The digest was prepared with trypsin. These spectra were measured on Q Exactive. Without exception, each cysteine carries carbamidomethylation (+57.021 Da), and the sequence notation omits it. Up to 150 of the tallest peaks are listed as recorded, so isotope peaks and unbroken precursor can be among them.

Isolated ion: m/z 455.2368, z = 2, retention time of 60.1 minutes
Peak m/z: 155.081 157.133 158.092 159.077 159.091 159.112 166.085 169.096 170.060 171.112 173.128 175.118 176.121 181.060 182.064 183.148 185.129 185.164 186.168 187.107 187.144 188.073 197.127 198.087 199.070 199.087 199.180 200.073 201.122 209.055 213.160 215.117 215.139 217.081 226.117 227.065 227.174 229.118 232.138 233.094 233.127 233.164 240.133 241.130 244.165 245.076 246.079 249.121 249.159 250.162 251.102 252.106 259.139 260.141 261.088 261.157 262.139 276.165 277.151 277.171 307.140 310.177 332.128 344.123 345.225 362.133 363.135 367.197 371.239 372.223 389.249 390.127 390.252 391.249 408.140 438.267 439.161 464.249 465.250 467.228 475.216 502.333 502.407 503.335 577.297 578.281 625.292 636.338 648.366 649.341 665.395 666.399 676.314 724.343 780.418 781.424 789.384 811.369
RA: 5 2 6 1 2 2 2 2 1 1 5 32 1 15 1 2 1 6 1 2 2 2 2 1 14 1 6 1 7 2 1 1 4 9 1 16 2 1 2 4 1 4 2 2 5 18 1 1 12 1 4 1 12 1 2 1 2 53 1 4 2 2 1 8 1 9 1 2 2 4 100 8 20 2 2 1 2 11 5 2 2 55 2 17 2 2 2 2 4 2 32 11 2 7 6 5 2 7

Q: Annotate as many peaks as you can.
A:
y1-NH3+	158.09
y1+	175.12
y1+ iso1	176.12
internal LT-CO	187.14
internal LT-H2O	197.13
internal LL-CO	199.18
internal LT	215.14
a2+	217.08
b2-H2O+	227.07
internal LL	227.17
b2+	245.08
b2+ iso1	246.08
internal YL-CO	249.16
internal YL-CO iso1	250.16
y2-NH3+	259.14
y2-NH3+ iso1	260.14
y2+	276.17
internal YL	277.15
y2+ iso1	277.17
y3-H2O+	371.24
y3-NH3+	372.22
y3+	389.25
b3-H2O+	390.13
y3+ iso1	390.25
b3+	408.14
y4+	502.33
y4+ iso1	503.34
y5-NH3+	648.37
y5+	665.40
y5+ iso1	666.40
y6+	780.42
y6+ iso1	781.42

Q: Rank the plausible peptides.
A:
1) EDYLLTR - high, 99%

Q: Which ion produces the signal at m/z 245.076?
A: Peak at m/z 245.076, assigned b2+: the first 2 residues (ED), charge 1+.

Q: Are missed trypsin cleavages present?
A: Missed cleavages: none.

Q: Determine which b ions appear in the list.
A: b2 and b3.